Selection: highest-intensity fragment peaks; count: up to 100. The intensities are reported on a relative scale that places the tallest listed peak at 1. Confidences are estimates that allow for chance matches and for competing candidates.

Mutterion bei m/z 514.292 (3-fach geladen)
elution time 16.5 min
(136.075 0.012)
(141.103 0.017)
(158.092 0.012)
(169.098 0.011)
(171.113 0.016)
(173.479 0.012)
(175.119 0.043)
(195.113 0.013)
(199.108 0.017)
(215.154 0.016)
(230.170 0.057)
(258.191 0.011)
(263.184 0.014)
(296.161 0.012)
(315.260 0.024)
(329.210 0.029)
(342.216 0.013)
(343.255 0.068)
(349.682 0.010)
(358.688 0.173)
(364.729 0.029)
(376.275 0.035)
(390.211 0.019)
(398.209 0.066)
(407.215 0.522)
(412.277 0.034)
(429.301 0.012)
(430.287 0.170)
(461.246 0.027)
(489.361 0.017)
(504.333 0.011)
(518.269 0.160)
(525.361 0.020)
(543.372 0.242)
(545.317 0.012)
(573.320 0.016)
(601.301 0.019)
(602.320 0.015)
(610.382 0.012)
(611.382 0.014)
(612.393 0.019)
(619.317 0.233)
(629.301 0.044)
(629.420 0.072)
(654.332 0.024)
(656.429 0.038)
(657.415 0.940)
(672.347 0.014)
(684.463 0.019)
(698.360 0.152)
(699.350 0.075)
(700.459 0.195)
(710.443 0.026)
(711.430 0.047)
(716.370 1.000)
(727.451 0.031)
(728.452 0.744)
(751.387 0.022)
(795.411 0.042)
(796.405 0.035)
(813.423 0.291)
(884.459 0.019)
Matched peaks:
175.119  y1 +R
390.211  y3 +SQ
461.246  y4 +A
518.269  y5 +G
619.317  y6 +T
716.370  y7 +P
358.688  y7^2
813.423  y8 +P
407.215  y8^2
884.459  y9 +A
343.255  b1 +(+229.16)-I
430.287  b2 +S
543.372  b3 +L
657.415  b4 +N
728.452  b5 +A
158.092  y1-NH3
601.301  y6-H2O
698.360  y7-H2O
699.350  y7-NH3
349.682  y7-H2O^2
795.411  y8-H2O
398.209  y8-H2O^2
412.277  b2-H2O
525.361  b3-H2O
710.443  b5-H2O
711.430  b5-NH3
315.260  a1
629.420  a4
700.459  a5
141.103  int. AP-CO
169.098  int. AP
171.113  int. PT-CO
195.113  int. PP
199.108  int. PT
296.161  int. PPT
230.170  tag ion
Call: (+229.16)-ISLNAPPTGASQR, secure
Monoisotopic mass: 1539.8572 Da
Matched intensity: 91%
Backbone bonds with an ion: 11 of 12
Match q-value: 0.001
Protein match: Uncharacterized protein (CHLRE_09g396800v5, A0A2K3DD56)
Position in protein: 381-393
Species: Chlamydomonas reinhardtii
Residues the ladder does not order: S11-Q12

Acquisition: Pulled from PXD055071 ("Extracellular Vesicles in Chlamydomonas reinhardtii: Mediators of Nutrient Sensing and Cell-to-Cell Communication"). Taxonomy: Chlamydomonas reinhardtii. The sample: material: extracellular vesicles from culture medium. Proteins were subjected to digestion with trypsin. Setup: Orbitrap Fusion, HCD.